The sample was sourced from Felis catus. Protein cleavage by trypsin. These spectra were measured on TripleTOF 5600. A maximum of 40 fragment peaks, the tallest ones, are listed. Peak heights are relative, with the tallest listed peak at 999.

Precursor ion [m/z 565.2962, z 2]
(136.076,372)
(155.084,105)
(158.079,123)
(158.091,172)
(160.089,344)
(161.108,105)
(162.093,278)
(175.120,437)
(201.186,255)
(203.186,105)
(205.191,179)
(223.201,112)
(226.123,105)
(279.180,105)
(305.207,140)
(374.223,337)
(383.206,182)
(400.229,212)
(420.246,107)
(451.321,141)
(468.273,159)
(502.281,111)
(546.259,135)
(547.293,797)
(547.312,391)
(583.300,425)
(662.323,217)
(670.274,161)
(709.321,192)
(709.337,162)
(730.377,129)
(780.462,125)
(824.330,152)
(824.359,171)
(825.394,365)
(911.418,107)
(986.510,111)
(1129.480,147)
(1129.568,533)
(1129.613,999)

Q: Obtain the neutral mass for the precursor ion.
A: Multiplying (m/z − 1.00728) by 2 gives a neutral mass of 1128.578 Da.

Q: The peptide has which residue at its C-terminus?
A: Arginine, symbol R.

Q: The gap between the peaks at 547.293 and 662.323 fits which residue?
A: Observed difference: 115.030. Matching residue: aspartate (D). Residue mass: 115.027.

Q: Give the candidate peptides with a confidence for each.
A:
1. (itraq8)-YDFPGAR (almost certain)

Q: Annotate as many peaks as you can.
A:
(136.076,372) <imm. Y>
(155.084,105) <unassigned>
(158.079,123) <unassigned>
(158.091,172) <y1-NH3>
(160.089,344) <unassigned>
(161.108,105) <unassigned>
(162.093,278) <unassigned>
(175.120,437) <y1>
(201.186,255) <unassigned>
(203.186,105) <unassigned>
(205.191,179) <unassigned>
(223.201,112) <unassigned>
(226.123,105) <unassigned>
(279.180,105) <unassigned>
(305.207,140) <unassigned>
(374.223,337) <unassigned>
(383.206,182) <y4-NH3>
(400.229,212) <y4>
(420.246,107) <unassigned>
(451.321,141) <unassigned>
(468.273,159) <b1>
(502.281,111) <unassigned>
(546.259,135) <unassigned>
(547.293,797) <y5>
(547.312,391) <unassigned>
(583.300,425) <b2>
(662.323,217) <y6>
(670.274,161) <unassigned>
(709.321,192) <unassigned>
(709.337,162) <unassigned>
(730.377,129) <b3>
(780.462,125) <unassigned>
(824.330,152) <unassigned>
(824.359,171) <unassigned>
(825.394,365) <unassigned>
(911.418,107) <unassigned>
(986.510,111) <unassigned>
(1129.480,147) <unassigned>
(1129.568,533) <unassigned>
(1129.613,999) <unassigned>

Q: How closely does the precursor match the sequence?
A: Using the theoretical m/z of 565.3008, one obtains an error of -8.2 ppm.